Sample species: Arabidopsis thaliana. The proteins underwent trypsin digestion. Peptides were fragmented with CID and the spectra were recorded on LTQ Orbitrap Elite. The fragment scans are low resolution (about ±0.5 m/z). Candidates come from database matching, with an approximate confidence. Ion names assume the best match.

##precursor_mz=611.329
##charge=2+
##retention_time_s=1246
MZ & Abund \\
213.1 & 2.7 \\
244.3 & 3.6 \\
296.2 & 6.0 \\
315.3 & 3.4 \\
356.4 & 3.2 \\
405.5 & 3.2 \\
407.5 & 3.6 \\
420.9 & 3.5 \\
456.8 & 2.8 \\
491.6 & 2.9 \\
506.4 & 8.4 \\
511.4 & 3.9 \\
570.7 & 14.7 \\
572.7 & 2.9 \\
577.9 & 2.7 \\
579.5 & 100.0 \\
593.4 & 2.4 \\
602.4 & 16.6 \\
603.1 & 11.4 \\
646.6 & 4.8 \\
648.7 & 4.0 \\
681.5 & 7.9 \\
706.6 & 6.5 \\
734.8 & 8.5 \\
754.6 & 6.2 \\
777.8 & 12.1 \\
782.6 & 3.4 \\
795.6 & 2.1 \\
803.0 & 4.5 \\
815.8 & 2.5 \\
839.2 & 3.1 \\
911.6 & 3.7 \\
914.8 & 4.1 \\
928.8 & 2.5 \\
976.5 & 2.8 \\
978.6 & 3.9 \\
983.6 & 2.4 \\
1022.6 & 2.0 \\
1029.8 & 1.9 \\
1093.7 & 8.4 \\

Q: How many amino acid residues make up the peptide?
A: 11 amino acid residues.

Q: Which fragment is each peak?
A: y4 (506.4) | y6 +TV (706.6) | y9 +SNA (978.6) | y10 +D (1093.7) | b2 +KD (244.3) | b9-NH3 (911.6) | precursor-H2O++ (602.4)

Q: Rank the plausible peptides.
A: KDSNATVVLM[Oxidation]K, 99%

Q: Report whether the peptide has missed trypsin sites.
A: Number missed: 1, directly after K1.

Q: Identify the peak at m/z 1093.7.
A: That peak, m/z 1093.7, is y10: the last 10 residues (DSNATVVLMK), charge 1+.